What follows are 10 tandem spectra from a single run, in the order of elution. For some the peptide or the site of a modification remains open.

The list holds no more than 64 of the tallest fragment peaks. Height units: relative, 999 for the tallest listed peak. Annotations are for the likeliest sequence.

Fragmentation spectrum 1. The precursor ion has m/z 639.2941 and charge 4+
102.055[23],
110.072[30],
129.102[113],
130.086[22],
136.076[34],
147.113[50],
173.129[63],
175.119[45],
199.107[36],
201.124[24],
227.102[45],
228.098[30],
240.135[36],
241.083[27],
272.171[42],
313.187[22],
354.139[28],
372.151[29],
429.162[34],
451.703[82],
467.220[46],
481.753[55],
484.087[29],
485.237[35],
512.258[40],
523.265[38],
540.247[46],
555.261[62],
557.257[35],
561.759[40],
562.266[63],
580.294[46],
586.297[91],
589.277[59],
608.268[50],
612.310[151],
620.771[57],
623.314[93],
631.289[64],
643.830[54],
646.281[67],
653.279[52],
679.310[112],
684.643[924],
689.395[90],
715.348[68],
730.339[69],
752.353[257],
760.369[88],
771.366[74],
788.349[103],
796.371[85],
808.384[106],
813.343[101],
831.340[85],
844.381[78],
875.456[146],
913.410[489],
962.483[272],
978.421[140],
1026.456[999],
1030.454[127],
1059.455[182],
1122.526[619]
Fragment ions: 147.113 y1 +K, 689.395 y6, 875.456 y8 +GE, 962.483 y9 +S, 481.753 y9++, 1122.526 y10 +C[Carbamidomethyl], 561.759 y10++, 913.410 y16++, 1026.456 y18++ +PE, 684.643 y18+++, 129.102 y1-H2O, 130.086 y1-NH3, 372.151 b5-H2O, 485.237 b6-H2O, 831.340 b16-H2O++, 173.129 internal SI-CO, 199.107 internal PE-CO, 201.124 internal SI, 227.102 internal PE, 429.162 internal PESD, 557.257 internal PESDK, 102.055 imm. E
Sequence: GSGTSIPESDKC[Carbamidomethyl]NVC[Carbamidomethyl]SGEGLRSEK
Posterior probability: 90%
Also possible: none close
Mass error: +1.5 ppm
Cleavages seen: 7 of 23

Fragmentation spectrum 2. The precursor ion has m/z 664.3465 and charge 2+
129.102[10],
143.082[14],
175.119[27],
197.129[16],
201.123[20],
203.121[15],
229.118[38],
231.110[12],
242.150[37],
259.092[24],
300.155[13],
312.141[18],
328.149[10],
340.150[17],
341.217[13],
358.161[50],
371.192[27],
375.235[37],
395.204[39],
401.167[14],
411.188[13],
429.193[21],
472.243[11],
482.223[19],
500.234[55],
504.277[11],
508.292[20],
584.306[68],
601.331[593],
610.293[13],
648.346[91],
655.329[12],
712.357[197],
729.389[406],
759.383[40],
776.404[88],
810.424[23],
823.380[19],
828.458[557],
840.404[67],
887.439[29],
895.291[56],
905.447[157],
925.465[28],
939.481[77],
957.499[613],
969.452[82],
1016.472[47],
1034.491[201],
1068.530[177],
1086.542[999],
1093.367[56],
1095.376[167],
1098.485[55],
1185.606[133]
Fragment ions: 175.119 y1 +R, 375.235 y3 +TV, 504.277 y4 +E, 601.331 y5 +P, 729.389 y6 +Q, 828.458 y7 +V, 957.499 y8 +E, 1086.542 y9 +E, 1185.606 y10 +V, 143.082 b2 +AA, 242.150 b3 +V, 371.192 b4 +E, 500.234 b5 +E, 584.306 y5-NH3, 712.357 y6-NH3, 939.481 y8-H2O, 1068.530 y9-H2O, 482.223 b5-H2O, 472.243 a5, 201.123 internal TV, 229.118 internal VE, 259.092 internal EE, 300.155 internal AVE, 328.149 internal PET, 340.150 internal VEE-H2O, 358.161 internal VEE
Sequence: AAVEEVQPETVR
Posterior probability: 99%
Also possible: none close
Mass error: +0.4 ppm
Cleavages seen: 9 of 11
Likely co-fragmented peptide: AGVEEQGM[Oxidation]IGYR (2+, m/z 663.31): 395.204 y3, 508.292 y4, 840.404 y7, 969.452 y8, 1098.485 y9

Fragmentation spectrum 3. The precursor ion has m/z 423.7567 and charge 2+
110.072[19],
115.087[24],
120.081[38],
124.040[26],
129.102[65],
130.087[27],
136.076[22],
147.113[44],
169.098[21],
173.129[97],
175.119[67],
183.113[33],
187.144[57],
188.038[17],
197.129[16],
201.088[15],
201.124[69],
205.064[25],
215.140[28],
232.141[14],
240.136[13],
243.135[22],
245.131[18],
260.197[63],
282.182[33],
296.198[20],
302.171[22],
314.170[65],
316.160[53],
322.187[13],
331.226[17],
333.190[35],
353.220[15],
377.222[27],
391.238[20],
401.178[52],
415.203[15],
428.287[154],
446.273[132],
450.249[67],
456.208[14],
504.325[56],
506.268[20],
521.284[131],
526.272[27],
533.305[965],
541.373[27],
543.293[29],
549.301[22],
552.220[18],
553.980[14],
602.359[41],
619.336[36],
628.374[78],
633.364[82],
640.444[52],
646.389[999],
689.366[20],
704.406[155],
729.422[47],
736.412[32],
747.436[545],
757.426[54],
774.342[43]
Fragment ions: 175.119 y1 +R, 232.141 y2 +G, 333.190 y3 +T, 446.273 y4 +L, 533.305 y5 +S, 646.389 y6 +I, 747.436 y7 +T, 201.124 b2 +VT, 316.160 y3-NH3, 628.374 y6-H2O, 729.422 y7-H2O, 183.113 b2-H2O, 296.198 b3-H2O, 173.129 a2, 187.144 internal TI-CO, 197.129 internal TI-H2O, 215.140 internal TI, 302.171 internal TIS
Sequence: VTISLTGR
Posterior probability: 99%
Also possible: none close
Mass error: +2.1 ppm
Cleavages seen: 7 of 7

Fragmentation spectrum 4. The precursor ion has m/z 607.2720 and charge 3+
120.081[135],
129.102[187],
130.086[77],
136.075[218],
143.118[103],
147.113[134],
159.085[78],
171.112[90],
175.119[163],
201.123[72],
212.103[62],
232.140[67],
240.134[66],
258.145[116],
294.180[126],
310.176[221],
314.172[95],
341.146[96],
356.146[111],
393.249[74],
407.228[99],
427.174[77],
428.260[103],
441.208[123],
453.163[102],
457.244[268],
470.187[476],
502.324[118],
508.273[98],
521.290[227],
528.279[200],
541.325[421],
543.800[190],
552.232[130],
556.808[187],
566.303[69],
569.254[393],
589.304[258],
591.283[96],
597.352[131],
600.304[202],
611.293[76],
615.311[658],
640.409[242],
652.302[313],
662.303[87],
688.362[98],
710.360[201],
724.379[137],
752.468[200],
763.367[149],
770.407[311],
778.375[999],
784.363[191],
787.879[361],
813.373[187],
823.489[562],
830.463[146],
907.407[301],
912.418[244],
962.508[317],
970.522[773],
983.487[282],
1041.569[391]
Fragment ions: 147.113 y1 +K, 310.176 y2 +Y, 457.244 y3 +F, 528.279 y4 +A, 615.311 y5 +S, 778.375 y6 +Y, 907.407 y7 +E, 212.103 b2 +NP, 341.146 b3 +E, 470.187 b4 +E, 569.254 b5 +V, 129.102 y1-H2O, 130.086 y1-NH3, 453.163 b4-NH3, 552.232 b5-NH3, 356.146 internal PEE, 120.081 imm. F, 136.075 imm. Y
Sequence: NPEEVTNEEYSAFYK
Posterior probability: 99%
Also possible: none close
Mass error: -0.4 ppm
Cleavages seen: 11 of 14

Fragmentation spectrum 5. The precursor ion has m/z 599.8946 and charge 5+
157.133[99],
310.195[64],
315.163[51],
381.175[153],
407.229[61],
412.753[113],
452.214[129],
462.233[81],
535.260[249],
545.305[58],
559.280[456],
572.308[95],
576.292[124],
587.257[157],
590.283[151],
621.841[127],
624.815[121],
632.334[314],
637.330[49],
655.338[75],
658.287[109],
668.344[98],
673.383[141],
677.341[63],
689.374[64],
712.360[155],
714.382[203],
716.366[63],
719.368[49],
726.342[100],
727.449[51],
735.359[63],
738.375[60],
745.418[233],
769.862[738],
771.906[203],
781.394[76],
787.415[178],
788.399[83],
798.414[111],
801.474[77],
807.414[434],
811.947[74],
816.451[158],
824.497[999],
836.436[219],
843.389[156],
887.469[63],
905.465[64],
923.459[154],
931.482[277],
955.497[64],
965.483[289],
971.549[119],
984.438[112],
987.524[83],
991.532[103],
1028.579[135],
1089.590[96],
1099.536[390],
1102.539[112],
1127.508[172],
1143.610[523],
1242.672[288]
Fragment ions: 673.383 y6, 971.549 y9 +QGL, 811.947 y15++, 955.497 y18++ +TGE, 637.330 y18+++, 587.257 b5, 658.287 b6 +A, 315.163 y3-NH3
Sequence: SAHYQAQNDATGESKDLAHQGLDLIQGK
Posterior probability: 60%
Also possible: none of these [40%]

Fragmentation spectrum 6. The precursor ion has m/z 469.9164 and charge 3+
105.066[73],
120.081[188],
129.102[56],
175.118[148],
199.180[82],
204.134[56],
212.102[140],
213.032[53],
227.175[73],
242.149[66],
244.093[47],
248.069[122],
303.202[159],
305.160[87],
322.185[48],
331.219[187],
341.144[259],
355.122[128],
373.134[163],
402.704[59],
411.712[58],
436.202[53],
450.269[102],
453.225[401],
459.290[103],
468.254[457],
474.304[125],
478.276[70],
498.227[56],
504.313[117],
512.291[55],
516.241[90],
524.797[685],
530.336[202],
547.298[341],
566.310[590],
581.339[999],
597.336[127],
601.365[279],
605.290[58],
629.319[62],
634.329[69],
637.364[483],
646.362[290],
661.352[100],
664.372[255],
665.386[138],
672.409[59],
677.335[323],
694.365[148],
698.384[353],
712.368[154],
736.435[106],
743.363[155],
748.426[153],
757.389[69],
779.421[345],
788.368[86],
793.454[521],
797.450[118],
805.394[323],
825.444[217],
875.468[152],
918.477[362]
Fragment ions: 175.118 y1 +R, 322.185 y2 +F, 453.225 y3 +M, 566.310 y4 +L, 665.386 y5 +V, 779.421 y6 +N, 516.241 b5, 629.319 b6 +I, 743.363 b7 +N, 305.160 y2-NH3, 436.202 y3-NH3, 875.468 y7-NH3, 341.144 b3-NH3, 498.227 b5-H2O, 120.081 imm. F
Sequence: NKDGTINVLMFR
Posterior probability: 99%
Also possible: none close
Mass error: -4.7 ppm
Cleavages seen: 7 of 11

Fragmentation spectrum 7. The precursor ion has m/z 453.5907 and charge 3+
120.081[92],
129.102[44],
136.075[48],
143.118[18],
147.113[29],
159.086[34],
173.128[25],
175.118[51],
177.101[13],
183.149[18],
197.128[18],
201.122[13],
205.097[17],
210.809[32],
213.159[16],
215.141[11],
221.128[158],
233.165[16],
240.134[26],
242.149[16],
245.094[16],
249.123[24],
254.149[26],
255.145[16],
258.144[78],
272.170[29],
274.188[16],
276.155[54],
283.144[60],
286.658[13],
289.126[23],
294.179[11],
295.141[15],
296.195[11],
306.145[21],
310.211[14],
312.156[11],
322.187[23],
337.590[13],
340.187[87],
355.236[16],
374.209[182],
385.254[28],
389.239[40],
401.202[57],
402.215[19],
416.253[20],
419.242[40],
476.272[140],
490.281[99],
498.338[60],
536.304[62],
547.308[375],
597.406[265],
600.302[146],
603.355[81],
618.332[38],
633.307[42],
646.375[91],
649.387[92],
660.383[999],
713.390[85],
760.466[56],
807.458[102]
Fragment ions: 147.113 y1 +K, 276.155 y2 +E, 389.239 y3 +I, 476.272 y4 +S, 547.308 y5 +A, 646.375 y6 +V, 374.209 b3 +LLM[Oxidation], 600.302 b5 +PE, 713.390 b6 +L, 129.102 y1-H2O, 258.144 y2-H2O, 310.211 b3-CH4SO, 536.304 b5-CH4SO, 649.387 b6-CH4SO, 340.187 internal PEL, 401.202 internal ASIE
Sequence: LLM[Oxidation]PELVASIEK
Posterior probability: 99%
Also possible: none close
Mass error: -1.8 ppm
Cleavages seen: 8 of 11

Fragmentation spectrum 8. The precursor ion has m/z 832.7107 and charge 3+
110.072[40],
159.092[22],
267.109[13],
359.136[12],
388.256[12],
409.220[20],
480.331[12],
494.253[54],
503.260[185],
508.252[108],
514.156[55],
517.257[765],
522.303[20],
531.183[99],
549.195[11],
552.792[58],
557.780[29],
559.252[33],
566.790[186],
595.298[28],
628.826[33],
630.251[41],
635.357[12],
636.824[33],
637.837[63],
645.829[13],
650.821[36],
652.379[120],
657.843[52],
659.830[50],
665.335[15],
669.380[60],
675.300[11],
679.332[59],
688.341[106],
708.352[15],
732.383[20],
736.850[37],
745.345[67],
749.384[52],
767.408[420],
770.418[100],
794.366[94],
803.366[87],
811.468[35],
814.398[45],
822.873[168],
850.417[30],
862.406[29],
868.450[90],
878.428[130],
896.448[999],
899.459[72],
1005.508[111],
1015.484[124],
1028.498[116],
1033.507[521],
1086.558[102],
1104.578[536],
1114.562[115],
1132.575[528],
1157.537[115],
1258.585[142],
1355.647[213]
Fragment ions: 409.220 y3 +YAR, 522.303 y4 +L, 669.380 y5 +F, 770.418 y6 +T, 899.459 y7 +E, 1028.498 y8 +E, 1157.537 y9 +E, 1258.585 y10 +T, 1355.647 y11 +P, 559.252 b5-H2O
Sequence: ELGNYGEYSGAPTEEETFLYAR
Posterior probability: 90%
Also possible: none close
Mass error: -1.0 ppm
Cleavages seen: 9 of 21

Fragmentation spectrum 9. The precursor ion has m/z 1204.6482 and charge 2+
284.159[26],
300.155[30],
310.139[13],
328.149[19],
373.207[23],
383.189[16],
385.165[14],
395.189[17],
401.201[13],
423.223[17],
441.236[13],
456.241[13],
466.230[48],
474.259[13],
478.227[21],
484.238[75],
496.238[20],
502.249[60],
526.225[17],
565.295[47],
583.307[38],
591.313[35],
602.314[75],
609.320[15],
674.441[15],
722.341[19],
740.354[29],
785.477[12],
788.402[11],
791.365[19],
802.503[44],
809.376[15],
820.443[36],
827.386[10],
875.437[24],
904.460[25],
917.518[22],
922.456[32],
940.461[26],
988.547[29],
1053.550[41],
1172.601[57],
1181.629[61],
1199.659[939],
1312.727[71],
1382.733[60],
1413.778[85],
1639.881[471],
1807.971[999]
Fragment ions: 674.441 y6, 802.503 y7 +Q, 917.518 y8 +D, 1199.659 y11 +PNA, 1312.727 y12 +I, 1413.778 y13 +T, 1639.881 y15 +PE, 820.443 y15++, 1807.971 y17 +PA, 373.207 b4, 502.249 b5 +E, 785.477 y7-NH3, 284.159 b3-H2O, 484.238 b5-H2O, 583.307 b6-H2O, 300.155 internal VAE, 310.139 internal PET-H2O, 328.149 internal PET, 395.189 internal PAPE, 401.201 internal TVAE, 496.238 internal PAPET, 526.225 internal PNADQ, 609.320 internal PAPETI
Sequence: TTVAEVPAPETIPNADQTLSLIK
Posterior probability: 90%
Also possible: none close
Mass error: -1.2 ppm
Cleavages seen: 10 of 22

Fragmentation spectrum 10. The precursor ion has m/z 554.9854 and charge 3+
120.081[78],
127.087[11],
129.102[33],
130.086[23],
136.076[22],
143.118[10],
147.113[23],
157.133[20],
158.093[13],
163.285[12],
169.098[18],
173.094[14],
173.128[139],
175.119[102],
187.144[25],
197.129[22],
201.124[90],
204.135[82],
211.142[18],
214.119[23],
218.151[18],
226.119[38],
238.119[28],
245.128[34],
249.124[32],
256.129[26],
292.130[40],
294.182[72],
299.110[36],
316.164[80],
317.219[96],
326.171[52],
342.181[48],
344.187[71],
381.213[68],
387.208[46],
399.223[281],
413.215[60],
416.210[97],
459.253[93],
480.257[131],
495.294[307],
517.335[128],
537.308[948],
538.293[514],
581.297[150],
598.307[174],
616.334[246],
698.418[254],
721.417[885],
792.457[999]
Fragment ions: 147.113 y1 +K, 204.135 y2 +G, 317.219 y3 +L, 517.335 y5 +SL, 792.457 y8 +AGF, 201.124 b2 +TV, 616.334 b7, 129.102 y1-H2O, 130.086 y1-NH3, 173.128 a2, 173.094 internal AT, 214.119 internal AAA, 292.130 internal GFS, 120.081 imm. F
Sequence: TVATTAAAAIAGFSLLGK
Posterior probability: 90%
Also possible: none close
Mass error: -0.5 ppm
Cleavages seen: 7 of 17

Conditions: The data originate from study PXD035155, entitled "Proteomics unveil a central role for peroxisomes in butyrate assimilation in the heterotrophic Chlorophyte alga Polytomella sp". Sample origin: Polytomella sp. SAG 198.80. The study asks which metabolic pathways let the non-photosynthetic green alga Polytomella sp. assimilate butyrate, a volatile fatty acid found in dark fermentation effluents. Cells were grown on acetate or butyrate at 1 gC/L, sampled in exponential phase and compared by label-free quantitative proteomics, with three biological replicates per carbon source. The protease used was trypsin. The measurements were made on Q Exactive HF.